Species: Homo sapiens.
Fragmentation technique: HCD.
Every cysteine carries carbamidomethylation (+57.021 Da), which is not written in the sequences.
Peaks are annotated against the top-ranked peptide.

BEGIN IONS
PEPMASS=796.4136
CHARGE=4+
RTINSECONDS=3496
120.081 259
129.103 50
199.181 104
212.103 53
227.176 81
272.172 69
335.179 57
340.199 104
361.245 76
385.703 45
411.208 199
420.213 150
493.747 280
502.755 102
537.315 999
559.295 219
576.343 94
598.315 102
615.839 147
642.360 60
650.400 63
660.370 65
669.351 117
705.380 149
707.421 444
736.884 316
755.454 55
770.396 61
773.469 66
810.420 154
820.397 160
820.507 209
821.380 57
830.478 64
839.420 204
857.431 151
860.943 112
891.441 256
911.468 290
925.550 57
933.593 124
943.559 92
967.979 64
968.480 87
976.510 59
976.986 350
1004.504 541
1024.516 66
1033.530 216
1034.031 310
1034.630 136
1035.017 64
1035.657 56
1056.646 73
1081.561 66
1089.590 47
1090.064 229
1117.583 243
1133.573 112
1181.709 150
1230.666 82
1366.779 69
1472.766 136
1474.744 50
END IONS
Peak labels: 1004.504 (b10), 976.986 (y17^2), 736.884 (y13^2), 1034.031 (y18^2 M+1), 911.468 (y16^2), 493.747 (b10-H2O^2), 120.081 (imm F), 891.441 (y8), 1117.583 (b11), 1090.064 (b20^2), 559.295 (b11^2), 1033.530 (y18^2), 839.420 (b9-H2O), 810.420 (y14^2), 857.431 (b9), 420.213 (b9-H2O^2), 705.380 (y6), 615.839 (b12^2), 1472.766 (y13), 669.351 (b7), 860.943 (y15^2), 1133.573 (y10), 199.181 (internal-IL-CO), 340.199 (internal-PNK), 598.315 (b6), 502.755 (b10^2), 968.480 (y17-NH3^2), 1230.666 (b12), 227.176 (internal-IL), 361.245 (y3), 1024.516 (y18-H2O^2), 967.979 (y17-H2O^2), 770.396 (b8), 976.510 (a10), 335.179 (b7^2), 212.103 (internal-PN), 129.103 (y1-H2O), 1089.590 (a11), 385.703 (b8^2)
Match: ARPAMAATSFILMTTFPNKELADESQTLK, high
Modifications: none
Molecular formula: C140H228N36O44S2
Calculated mass: 3181.6152 Da
Precursor error: +3.2 ppm
Share of listed intensity explained: 64%
Bond coverage: 16 of 28
Protein: NSFL1 cofactor p47 (NSFL1C, Q9UNZ2)
Protein positions: 328-356
Protein's organism: Homo sapiens
Precursor neutral mass: 3181.625 Da